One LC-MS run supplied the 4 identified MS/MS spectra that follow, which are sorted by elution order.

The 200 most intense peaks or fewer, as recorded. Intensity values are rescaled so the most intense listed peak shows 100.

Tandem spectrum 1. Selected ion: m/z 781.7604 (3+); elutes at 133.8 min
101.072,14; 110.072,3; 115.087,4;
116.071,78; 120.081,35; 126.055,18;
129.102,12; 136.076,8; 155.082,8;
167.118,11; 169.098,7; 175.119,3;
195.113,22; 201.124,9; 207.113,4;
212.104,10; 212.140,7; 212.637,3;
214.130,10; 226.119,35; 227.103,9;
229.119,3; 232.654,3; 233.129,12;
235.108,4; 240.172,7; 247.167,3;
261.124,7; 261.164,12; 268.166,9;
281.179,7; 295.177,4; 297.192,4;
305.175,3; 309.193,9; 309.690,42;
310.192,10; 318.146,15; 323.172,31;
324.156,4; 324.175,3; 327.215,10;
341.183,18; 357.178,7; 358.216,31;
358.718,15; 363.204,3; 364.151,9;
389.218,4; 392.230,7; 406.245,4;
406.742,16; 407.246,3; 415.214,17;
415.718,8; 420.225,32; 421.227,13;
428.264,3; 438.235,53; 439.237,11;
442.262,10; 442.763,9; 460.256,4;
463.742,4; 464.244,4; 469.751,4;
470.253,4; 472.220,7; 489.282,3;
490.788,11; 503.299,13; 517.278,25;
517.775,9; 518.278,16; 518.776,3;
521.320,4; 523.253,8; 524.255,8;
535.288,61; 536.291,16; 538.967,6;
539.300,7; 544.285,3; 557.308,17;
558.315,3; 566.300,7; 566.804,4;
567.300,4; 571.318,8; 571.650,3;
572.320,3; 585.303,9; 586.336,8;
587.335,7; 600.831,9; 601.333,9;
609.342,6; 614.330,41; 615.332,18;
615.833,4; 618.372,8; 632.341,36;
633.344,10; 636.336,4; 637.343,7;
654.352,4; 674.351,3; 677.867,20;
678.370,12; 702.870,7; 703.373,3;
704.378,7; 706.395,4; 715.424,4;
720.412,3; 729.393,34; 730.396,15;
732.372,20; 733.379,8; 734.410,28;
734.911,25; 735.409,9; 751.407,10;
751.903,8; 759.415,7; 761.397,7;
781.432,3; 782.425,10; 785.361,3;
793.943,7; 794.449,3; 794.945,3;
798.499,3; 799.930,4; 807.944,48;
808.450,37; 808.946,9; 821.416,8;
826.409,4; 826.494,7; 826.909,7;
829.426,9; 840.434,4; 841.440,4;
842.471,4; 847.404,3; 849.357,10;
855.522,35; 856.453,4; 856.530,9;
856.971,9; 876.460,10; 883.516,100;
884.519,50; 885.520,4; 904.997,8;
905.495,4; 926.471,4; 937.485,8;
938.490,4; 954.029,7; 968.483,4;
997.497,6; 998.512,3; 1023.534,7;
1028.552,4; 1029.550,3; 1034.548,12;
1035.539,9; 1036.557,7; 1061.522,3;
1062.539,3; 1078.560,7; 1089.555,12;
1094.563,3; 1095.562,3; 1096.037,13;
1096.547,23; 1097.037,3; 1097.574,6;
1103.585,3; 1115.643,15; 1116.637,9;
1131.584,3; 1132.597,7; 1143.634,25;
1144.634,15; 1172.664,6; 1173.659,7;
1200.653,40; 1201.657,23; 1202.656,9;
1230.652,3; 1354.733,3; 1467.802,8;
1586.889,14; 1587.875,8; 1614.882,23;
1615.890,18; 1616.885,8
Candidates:
1. GRIPPPPPAPYGPGIFPPPPPQP, probability 0.99
Elemental formula: C115H167N27O26
Mass error: +0.8 ppm
Peak labels: imm(Q) = 101.072 | y1 = 116.071 | imm(F) = 120.081 | imm(Y) = 136.076 | int GP = 155.082 | int PP-CO = 167.118 | int PA = 169.098 | int PP = 195.113 | int GPG = 212.104 | b4^2+ = 212.637 | b2 = 214.130 | y2-H2O = 226.119 | y2-NH3 = 227.103 | int PY-CO = 233.129 | int PY = 261.124 | b5^2+ = 261.164 | int PGI = 268.166 | b6^2+ = 309.690 | b6^2+ isotope = 310.192 | int PYG = 318.146 | y3-H2O = 323.172 | y3-NH3 = 324.156 | y3-H2O isotope = 324.175 | b3 = 327.215 | y3 = 341.183 | b7^2+ = 358.216 | b7^2+ isotope = 358.718 | int PPPA = 363.204 | int PPPP = 389.218 | b8^2+ = 406.742 | b8^2+ isotope = 407.246 | y4-H2O = 420.225 | y4-H2O isotope = 421.227 | y4 = 438.235 | int FPPP = 439.237 | b9^2+ = 442.262 | b9^2+ isotope = 442.763 | int PPPPA = 460.256 | int PYGPG = 472.220 | b10^2+ = 490.788 | int PPPPQ = 517.278 | int PPPPQ isotope = 518.278 | b5 = 521.320 | y5 = 535.288 | y5 isotope = 536.291 | int PPPPPA = 557.308 | int PPPPPA isotope = 558.315 | int PYGPGI = 585.303 | b12^2+ = 600.831 | b12^2+ isotope = 601.333 | int PGIFPP = 609.342 | int PPPPPQ = 614.330 | int PPPPPQ isotope = 615.332 | b6 = 618.372 | y6 = 632.341 | y6 isotope = 633.344 | b14^2+ = 677.867 | b14^2+ isotope = 678.370 | b7 = 715.424 | y7 = 729.393 | y7 isotope = 730.396 | b15^2+ = 734.410 | b15^2+ isotope = 734.911 | b15^2+ 2nd isotope = 735.409 | b16^2+ = 807.944 | b16^2+ isotope = 808.450 | b16^2+ 2nd isotope = 808.946 | a9 = 855.522 | a9 isotope = 856.530 | y8 = 876.460 | b9 = 883.516 | b9 isotope = 884.519 | b9 2nd isotope = 885.520 | b18^2+ = 904.997 | b18^2+ isotope = 905.495 | a11 = 1115.643 | a11 isotope = 1116.637 | b11 = 1143.634 | b11 isotope = 1144.634 | a12 = 1172.664 | a12 isotope = 1173.659 | b12 = 1200.653 | b12 isotope = 1201.657 | b12 2nd isotope = 1202.656 | b14 = 1354.733 | b15 = 1467.802 | a16 = 1586.889 | b16 = 1614.882 | b16 isotope = 1615.890 | b16 2nd isotope = 1616.885

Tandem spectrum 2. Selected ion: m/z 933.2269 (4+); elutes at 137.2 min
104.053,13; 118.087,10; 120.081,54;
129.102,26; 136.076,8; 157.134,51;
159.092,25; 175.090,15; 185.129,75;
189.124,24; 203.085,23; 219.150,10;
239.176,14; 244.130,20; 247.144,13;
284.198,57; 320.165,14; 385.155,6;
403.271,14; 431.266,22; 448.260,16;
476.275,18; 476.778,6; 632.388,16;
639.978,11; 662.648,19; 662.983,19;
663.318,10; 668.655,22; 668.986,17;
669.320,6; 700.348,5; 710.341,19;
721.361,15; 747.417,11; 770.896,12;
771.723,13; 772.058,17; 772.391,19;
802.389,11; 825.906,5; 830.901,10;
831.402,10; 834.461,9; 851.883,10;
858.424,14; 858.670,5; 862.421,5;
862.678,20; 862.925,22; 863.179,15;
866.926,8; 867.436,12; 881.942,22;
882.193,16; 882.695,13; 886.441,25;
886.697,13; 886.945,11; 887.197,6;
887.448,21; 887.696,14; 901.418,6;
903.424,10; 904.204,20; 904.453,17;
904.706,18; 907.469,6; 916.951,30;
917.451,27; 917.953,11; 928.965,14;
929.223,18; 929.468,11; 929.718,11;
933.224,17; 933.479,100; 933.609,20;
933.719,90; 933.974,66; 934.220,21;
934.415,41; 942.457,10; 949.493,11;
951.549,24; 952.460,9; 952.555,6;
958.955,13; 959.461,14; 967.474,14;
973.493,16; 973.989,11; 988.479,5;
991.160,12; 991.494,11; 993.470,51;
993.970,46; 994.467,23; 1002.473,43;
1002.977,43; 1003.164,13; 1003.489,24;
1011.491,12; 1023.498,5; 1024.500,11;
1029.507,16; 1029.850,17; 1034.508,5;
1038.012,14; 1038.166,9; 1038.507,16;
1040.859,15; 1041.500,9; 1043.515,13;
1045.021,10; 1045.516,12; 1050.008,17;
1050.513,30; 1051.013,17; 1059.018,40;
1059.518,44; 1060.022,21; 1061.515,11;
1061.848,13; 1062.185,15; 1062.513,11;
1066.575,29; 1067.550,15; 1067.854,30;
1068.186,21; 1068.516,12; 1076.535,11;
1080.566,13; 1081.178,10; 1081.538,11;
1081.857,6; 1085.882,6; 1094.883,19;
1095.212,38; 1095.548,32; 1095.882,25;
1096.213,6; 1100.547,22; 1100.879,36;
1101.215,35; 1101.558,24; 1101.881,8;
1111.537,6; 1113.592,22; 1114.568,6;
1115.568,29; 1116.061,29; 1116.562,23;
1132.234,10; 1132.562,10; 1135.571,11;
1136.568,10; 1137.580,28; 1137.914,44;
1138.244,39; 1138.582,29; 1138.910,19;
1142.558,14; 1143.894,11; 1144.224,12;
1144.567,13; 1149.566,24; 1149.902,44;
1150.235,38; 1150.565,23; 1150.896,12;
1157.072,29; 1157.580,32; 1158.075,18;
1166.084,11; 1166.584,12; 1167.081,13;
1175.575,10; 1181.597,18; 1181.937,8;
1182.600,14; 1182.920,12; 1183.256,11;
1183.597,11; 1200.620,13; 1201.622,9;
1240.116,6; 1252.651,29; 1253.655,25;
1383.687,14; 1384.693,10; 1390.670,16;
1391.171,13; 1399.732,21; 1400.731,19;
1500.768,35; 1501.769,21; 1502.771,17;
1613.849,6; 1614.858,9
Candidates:
1. ALVFVDNHDNQRGHGAGGASILTFWDARLYKMAV, probability 0.99
Elemental formula: C167H253N49O47S
Mass error: +4.0 ppm
Peak labels: imm(M) = 104.053 | y1 = 118.087 | imm(F) = 120.081 | imm(Y) = 136.076 | a2 = 157.134 | imm(W) = 159.092 | int MA-CO = 175.090 | b2 = 185.129 | y2 = 189.124 | int MA = 203.085 | int VF-CO = 219.150 | int VF = 247.144 | b3 = 284.198 | y3 = 320.165 | a4 = 403.271 | b4 = 431.266 | y4 = 448.260 | y8^2+ = 476.275 | y8^2+ isotope = 476.778 | b20^3+ = 668.655 | b20^3+ isotope = 668.986 | b20^3+ 2nd isotope = 669.320 | b14^2+ = 802.389 | b15^2+ = 830.901 | b15^2+ isotope = 831.402 | y31^4+ = 862.421 | y31^4+ isotope = 862.678 | y31^4+ 2nd isotope = 862.925 | y31^4+ 3rd isotope = 863.179 | y32^4+ = 887.197 | y32^4+ isotope = 887.448 | y32^4+ 2nd isotope = 887.696 | parent-NH3^4+ = 928.965 | parent-NH3^4+ isotope = 929.223 | parent-NH3^4+ 2nd isotope = 929.468 | parent-NH3^4+ 3rd isotope = 929.718 | parent^4+ = 933.224 | y8 = 951.549 | y8 isotope = 952.555 | b19^2+ = 958.955 | b19^2+ isotope = 959.461 | y27^3+ = 991.160 | y27^3+ isotope = 991.494 | b20^2+ = 1002.473 | b20^2+ isotope = 1002.977 | b9 = 1011.491 | b21-H2O^2+ = 1050.008 | b21-NH3^2+ = 1050.513 | b21-NH3^2+ isotope = 1051.013 | b21^2+ = 1059.018 | b21^2+ isotope = 1059.518 | b21^2+ 2nd isotope = 1060.022 | y9 = 1066.575 | b30^3+ = 1094.883 | b30^3+ isotope = 1095.212 | b30^3+ 2nd isotope = 1095.548 | b30^3+ 3rd isotope = 1095.882 | y30^3+ = 1100.547 | y30^3+ isotope = 1100.879 | y30^3+ 2nd isotope = 1101.215 | y30^3+ 3rd isotope = 1101.558 | b22^2+ = 1115.568 | b22^2+ isotope = 1116.061 | b22^2+ 2nd isotope = 1116.562 | b31^3+ = 1137.580 | b31^3+ isotope = 1137.914 | b31^3+ 2nd isotope = 1138.244 | b31^3+ 3rd isotope = 1138.582 | y31^3+ = 1149.566 | y31^3+ isotope = 1149.902 | y31^3+ 2nd isotope = 1150.235 | y31^3+ 3rd isotope = 1150.565 | b23-H2O^2+ = 1157.072 | b23-H2O^2+ isotope = 1157.580 | b23-H2O^2+ 2nd isotope = 1158.075 | b23^2+ = 1166.084 | b23^2+ isotope = 1166.584 | b23^2+ 2nd isotope = 1167.081 | y10 = 1252.651 | y10 isotope = 1253.655 | y11 = 1399.732 | y11 isotope = 1400.731 | y12 = 1500.768 | y12 isotope = 1501.769 | y12 2nd isotope = 1502.771 | y13 = 1613.849 | y13 isotope = 1614.858

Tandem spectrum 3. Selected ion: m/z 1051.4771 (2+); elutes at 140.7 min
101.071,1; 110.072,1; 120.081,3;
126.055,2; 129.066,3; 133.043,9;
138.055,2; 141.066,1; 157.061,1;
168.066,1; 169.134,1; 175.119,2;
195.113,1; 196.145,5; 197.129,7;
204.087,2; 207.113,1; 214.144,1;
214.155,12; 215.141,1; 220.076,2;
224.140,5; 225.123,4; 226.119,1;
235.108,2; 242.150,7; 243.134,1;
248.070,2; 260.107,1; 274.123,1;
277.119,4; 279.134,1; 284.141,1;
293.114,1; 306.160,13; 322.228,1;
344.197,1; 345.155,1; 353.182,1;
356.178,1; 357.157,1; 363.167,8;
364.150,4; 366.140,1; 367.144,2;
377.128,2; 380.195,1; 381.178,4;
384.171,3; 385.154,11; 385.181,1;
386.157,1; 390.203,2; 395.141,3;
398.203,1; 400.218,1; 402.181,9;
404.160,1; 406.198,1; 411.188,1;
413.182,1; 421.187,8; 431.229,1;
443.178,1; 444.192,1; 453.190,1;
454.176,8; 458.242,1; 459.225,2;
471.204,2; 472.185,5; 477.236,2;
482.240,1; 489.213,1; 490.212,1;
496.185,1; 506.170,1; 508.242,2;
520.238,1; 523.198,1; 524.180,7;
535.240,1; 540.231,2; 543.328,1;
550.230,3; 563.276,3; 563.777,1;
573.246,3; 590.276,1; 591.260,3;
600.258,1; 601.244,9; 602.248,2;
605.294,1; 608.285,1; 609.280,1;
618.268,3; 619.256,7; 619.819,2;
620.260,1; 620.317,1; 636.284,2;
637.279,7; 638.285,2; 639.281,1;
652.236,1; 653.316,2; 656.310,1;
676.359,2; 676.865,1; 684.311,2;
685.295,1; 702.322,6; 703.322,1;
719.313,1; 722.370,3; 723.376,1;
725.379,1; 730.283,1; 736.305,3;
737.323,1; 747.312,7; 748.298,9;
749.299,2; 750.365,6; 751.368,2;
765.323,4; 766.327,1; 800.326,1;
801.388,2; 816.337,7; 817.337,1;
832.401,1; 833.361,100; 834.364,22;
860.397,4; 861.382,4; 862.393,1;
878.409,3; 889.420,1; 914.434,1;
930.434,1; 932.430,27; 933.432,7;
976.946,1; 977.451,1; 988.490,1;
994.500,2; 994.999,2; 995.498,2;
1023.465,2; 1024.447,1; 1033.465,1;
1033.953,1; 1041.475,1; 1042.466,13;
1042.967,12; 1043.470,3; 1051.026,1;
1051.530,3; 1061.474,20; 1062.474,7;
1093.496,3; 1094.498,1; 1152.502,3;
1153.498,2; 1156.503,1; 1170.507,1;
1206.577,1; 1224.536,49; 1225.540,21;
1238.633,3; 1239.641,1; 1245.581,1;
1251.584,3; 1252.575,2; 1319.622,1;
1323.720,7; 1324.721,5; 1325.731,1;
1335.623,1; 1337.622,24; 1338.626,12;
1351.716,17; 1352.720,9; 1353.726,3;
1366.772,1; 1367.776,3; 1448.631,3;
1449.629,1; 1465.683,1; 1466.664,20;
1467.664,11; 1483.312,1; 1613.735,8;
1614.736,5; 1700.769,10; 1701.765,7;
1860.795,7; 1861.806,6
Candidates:
1. QLC[Carbamidomethyl]SFQ[Deamidated]IYEVPWEDRM, probability 0.99
Elemental formula: C94H136N22O29S2
Mass error: +5.3 ppm
Peak labels: a1 = 101.071 | imm(F) = 120.081 | imm(C(cam)) = 133.043 | int VP-CO = 169.134 | int VP = 197.129 | int SF-CO = 207.113 | a2 = 214.155 | int Q[Deamidated]I-CO = 215.141 | int C[Carbamidomethyl]S-CO = 220.076 | b2-H2O = 224.140 | b2-NH3 = 225.123 | int SF = 235.108 | b2 = 242.150 | int Q[Deamidated]I = 243.134 | int C[Carbamidomethyl]S = 248.070 | int LC[Carbamidomethyl] = 274.123 | int FQ[Deamidated] = 277.119 | int PW = 284.141 | int YE = 293.114 | y2 = 306.160 | int SFQ[Deamidated] = 364.150 | int C[Carbamidomethyl]SF-H2O = 377.128 | b3-H2O = 384.171 | b3-NH3 = 385.154 | b3-NH3 isotope = 386.157 | int FQ[Deamidated]I = 390.203 | int C[Carbamidomethyl]SF = 395.141 | b3 = 402.181 | y3-NH3 = 404.160 | int Q[Deamidated]IY = 406.198 | int PWE = 413.182 | y3 = 421.187 | b4-H2O = 471.204 | b4-NH3 = 472.185 | int SFQ[Deamidated]I = 477.236 | b4 = 489.213 | b4 isotope = 490.212 | int C[Carbamidomethyl]SFQ[Deamidated] = 524.180 | int Q[Deamidated]IYE = 535.240 | y4 = 550.230 | a5 = 608.285 | b5-H2O = 618.268 | b5-NH3 = 619.256 | b5-NH3 isotope = 620.260 | b5 = 636.284 | int PWEDR = 684.311 | y5 = 736.305 | b6-H2O = 747.312 | b6-NH3 = 748.298 | b6-NH3 isotope = 749.299 | b6 = 765.323 | b6 isotope = 766.327 | y6-NH3 = 816.337 | y6-NH3 isotope = 817.337 | y6 = 833.361 | y6 isotope = 834.364 | b7-H2O = 860.397 | b7-NH3 = 861.382 | b7 = 878.409 | y7 = 932.430 | y7 isotope = 933.432 | b15^2+ = 976.946 | b15^2+ isotope = 977.451 | b8-H2O = 1023.465 | b8-NH3 = 1024.447 | b8 = 1041.475 | parent-H2O^2+ = 1042.466 | parent-H2O^2+ isotope = 1042.967 | parent-H2O^2+ 2nd isotope = 1043.470 | y8 = 1061.474 | y8 isotope = 1062.474 | b9-H2O = 1152.502 | b9-H2O isotope = 1153.498 | b9 = 1170.507 | y9 = 1224.536 | y9 isotope = 1225.540 | b10-H2O = 1251.584 | y10-H2O = 1319.622 | y10 = 1337.622 | y10 isotope = 1338.626 | y11 = 1466.664 | y11 isotope = 1467.664 | y12 = 1613.735 | y12 isotope = 1614.736 | y13 = 1700.769 | y13 isotope = 1701.765 | y14 = 1860.795 | y14 isotope = 1861.806

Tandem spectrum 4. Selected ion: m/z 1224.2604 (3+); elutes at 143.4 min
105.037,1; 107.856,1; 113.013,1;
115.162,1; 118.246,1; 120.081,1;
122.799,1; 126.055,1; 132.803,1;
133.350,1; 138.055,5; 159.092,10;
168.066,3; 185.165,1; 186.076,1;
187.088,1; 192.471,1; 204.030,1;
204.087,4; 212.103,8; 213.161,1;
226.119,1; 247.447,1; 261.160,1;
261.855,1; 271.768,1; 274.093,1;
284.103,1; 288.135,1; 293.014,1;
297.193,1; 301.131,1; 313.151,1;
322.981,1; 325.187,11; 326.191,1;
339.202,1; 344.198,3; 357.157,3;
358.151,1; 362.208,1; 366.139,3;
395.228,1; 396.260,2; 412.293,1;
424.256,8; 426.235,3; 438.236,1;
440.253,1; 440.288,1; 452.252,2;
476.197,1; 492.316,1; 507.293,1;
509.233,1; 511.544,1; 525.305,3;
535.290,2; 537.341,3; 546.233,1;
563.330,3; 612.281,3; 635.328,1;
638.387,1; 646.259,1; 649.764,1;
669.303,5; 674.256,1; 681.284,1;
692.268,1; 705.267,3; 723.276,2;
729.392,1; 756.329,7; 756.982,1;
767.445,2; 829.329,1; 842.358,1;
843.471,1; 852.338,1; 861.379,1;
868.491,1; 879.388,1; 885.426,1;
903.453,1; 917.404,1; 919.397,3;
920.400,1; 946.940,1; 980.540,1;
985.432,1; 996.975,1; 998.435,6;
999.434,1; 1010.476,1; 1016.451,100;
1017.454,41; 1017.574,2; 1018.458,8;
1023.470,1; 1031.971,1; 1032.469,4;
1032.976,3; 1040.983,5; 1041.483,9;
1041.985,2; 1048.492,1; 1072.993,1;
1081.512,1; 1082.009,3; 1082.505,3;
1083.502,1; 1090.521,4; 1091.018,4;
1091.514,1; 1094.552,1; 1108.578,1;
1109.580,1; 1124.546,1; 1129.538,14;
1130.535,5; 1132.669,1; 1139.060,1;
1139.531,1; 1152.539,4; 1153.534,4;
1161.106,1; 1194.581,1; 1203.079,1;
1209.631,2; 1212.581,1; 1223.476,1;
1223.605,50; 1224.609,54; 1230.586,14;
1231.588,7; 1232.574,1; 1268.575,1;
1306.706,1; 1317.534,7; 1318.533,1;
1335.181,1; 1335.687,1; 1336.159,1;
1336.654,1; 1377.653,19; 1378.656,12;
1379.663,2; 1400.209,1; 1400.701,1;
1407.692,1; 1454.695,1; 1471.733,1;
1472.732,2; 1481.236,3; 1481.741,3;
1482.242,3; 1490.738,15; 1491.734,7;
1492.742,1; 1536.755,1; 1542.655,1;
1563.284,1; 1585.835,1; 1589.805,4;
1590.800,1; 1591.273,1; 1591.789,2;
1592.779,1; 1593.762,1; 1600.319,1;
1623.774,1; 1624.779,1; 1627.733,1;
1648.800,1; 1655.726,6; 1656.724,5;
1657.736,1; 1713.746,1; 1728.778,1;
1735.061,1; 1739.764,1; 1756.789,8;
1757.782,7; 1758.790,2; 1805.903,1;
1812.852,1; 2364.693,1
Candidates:
1. STWNGYYEC[Carbamidomethyl]RPQITPNLVIFTIPYSGC[Carbamidomethyl]GTFK picked at isotope +1, probability 0.90
Elemental formula: C168H245N41O48S2
Peak labels: imm(F) = 120.081 | imm(W) = 159.092 | int LV-CO = 185.165 | int PN = 212.103 | int LV = 213.161 | int PQ = 226.119 | int IF = 261.160 | int TW = 288.135 | int WN = 301.131 | int TPN = 313.151 | int PNL = 325.187 | int PNL isotope = 326.191 | int PQI = 339.202 | int IFT-H2O = 344.198 | b3-H2O = 357.157 | int WNG = 358.151 | int IFT = 362.208 | y3 = 395.228 | int PNLV = 424.256 | int ITPN = 426.235 | int PQIT = 440.253 | int NLVI = 440.288 | y4 = 452.252 | int PNLVI = 537.341 | b5 = 546.233 | y5 = 612.281 | y6 = 669.303 | b6-NH3 = 692.268 | y7 = 756.329 | y8 = 919.397 | y8 isotope = 920.400 | y9-H2O = 998.435 | y9-H2O isotope = 999.434 | y9 = 1016.451 | y9 isotope = 1017.454 | y9 2nd isotope = 1018.458 | b17-H2O^2+ = 1031.971 | b17-NH3^2+ = 1032.469 | b17-NH3^2+ isotope = 1032.976 | b17^2+ = 1040.983 | b17^2+ isotope = 1041.483 | b17^2+ 2nd isotope = 1041.985 | b18-H2O^2+ = 1081.512 | b18-NH3^2+ = 1082.009 | b18-NH3^2+ isotope = 1082.505 | b18^2+ = 1090.521 | b18^2+ isotope = 1091.018 | b18^2+ 2nd isotope = 1091.514 | y10 = 1129.538 | y10 isotope = 1130.535 | y11-H2O = 1212.581 | y11 = 1230.586 | y11 isotope = 1231.588 | b10 = 1317.534 | b10 isotope = 1318.533 | y23^2+ = 1335.181 | y23^2+ isotope = 1335.687 | y12 = 1377.653 | y12 isotope = 1378.656 | y12 2nd isotope = 1379.663 | y13-H2O = 1472.732 | y25^2+ = 1481.236 | y25^2+ isotope = 1481.741 | y25^2+ 2nd isotope = 1482.242 | y13 = 1490.738 | y13 isotope = 1491.734 | y13 2nd isotope = 1492.742 | b12 = 1542.655 | y14 = 1589.805 | y14 isotope = 1590.800 | y27^2+ = 1591.273 | a13 = 1627.733 | b13 = 1655.726 | b13 isotope = 1656.724 | b13 2nd isotope = 1657.736 | a14 = 1728.778 | b14-NH3 = 1739.764 | b14 = 1756.789 | b14 isotope = 1757.782 | b14 2nd isotope = 1758.790

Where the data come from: Source organism: Homo sapiens. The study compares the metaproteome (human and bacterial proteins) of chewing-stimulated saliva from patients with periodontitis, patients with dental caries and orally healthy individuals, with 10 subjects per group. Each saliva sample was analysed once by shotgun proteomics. Conditions of this sample: material: stimulated saliva; extract: LysC and trypsin digest; method: nano-LC C18 reversed phase, Q Exactive HF, top12 DDA HCD. Fragmentation technique: HCD.